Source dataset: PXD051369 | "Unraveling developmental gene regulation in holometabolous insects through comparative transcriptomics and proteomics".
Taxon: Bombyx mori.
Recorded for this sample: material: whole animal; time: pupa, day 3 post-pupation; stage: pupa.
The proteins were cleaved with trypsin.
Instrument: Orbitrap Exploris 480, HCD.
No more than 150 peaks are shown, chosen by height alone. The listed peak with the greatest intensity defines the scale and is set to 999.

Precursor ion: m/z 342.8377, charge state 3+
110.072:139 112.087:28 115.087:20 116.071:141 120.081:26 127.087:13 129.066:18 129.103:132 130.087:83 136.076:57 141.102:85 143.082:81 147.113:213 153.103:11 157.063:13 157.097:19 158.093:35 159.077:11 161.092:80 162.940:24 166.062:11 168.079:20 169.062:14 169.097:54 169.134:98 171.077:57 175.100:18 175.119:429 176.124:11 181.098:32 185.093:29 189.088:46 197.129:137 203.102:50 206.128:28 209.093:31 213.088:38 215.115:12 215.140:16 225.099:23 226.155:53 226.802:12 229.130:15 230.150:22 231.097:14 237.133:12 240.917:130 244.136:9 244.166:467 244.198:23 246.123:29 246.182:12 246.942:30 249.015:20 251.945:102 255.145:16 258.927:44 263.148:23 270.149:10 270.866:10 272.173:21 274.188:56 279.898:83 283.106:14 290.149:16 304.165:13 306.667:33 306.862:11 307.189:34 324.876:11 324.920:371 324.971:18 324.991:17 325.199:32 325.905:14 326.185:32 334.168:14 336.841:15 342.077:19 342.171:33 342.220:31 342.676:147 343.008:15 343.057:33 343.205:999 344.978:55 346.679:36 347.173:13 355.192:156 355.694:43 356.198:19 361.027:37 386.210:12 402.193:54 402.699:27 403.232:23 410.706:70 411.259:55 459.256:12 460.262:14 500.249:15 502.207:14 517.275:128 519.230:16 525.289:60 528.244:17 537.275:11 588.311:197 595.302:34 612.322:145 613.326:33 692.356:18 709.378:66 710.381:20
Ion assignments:
110.072 H immonium
112.087 R-NH3 immonium
158.093 y1-NH3
161.092 a2
171.077 b2-H2O
175.119 y1
176.124 y1 M+1
189.088 b2
206.128 y3 2+
263.148 y4 2+
274.188 y2
306.667 y5 2+
346.679 y6-NH3 2+
355.192 y6 2+
355.694 y6 2+ M+1
356.198 y6 2+ M+2
410.706 y7-H2O 2+
502.207 b5
525.289 y4
595.302 y5-NH3
612.322 y5
613.326 y5 M+1
692.356 y6-NH3
709.378 y6
710.381 y6 M+1
First choice: STEPSNHVR
Estimated probability: 99%
Elemental formula: C41H67N15O16 | Precursor error: +2.2 ppm | Explained intensity: 24% | Cleavages seen: 7 of 8